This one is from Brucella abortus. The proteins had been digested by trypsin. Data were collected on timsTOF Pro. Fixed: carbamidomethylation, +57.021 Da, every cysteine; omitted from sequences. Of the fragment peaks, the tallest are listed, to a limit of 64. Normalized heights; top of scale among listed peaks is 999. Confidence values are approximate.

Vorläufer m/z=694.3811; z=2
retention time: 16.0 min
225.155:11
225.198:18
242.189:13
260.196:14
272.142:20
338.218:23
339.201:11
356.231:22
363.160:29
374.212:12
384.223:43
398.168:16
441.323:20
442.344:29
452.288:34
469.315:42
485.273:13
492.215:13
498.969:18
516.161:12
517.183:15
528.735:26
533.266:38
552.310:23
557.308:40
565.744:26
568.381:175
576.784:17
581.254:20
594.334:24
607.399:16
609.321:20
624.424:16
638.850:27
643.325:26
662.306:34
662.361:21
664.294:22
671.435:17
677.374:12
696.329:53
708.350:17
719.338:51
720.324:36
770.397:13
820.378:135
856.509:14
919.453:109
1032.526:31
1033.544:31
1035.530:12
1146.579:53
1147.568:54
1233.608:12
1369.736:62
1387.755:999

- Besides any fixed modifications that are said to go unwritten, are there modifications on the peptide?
  No.

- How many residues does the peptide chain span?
  Peptide length = 12 residues.

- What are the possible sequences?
  LKNIVTGETQER
Probability correct: 99%
Competing matches: none found

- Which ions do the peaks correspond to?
  prec at 1387.76; b5 at 568.38; y7 at 820.38; y8 at 919.45; y10 at 1146.58; y6 at 719.34; b4 at 469.32; y4 at 533.27; b4-NH3 at 452.29; y5 at 662.31; y9 at 1032.53; b3-H2O at 338.22; b3 at 356.23; a4 at 441.32; b2 at 242.19; b2-NH3 at 225.16; b3-NH3 at 339.20

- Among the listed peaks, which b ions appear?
  b2, b3, b4 and b5.

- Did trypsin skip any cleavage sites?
  1, on the C-terminal side of K2.

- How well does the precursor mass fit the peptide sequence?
  Compared with the calculated m/z (694.3806), the error amounts to +0.7 ppm.